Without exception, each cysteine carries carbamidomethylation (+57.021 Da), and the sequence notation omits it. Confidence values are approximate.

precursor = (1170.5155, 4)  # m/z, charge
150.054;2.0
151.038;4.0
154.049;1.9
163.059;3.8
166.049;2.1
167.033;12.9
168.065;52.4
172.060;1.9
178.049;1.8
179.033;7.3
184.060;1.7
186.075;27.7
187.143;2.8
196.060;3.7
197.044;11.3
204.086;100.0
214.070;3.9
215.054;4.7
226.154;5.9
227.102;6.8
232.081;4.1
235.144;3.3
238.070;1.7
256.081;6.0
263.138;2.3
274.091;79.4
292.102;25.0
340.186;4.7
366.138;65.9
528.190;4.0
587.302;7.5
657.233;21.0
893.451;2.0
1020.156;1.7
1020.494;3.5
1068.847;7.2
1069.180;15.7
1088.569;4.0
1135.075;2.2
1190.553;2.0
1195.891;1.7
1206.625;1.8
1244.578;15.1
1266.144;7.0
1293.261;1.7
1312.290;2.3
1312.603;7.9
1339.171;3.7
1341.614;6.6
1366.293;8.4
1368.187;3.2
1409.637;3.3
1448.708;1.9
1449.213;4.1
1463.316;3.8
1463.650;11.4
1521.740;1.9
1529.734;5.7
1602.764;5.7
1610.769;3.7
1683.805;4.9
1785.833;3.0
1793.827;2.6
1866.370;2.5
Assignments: no ion series assigned
Best match: unidentified
Precursor neutral mass: 4678.033 Da

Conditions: Proteins were cut into peptides with trypsin. The fragments were produced by HCD.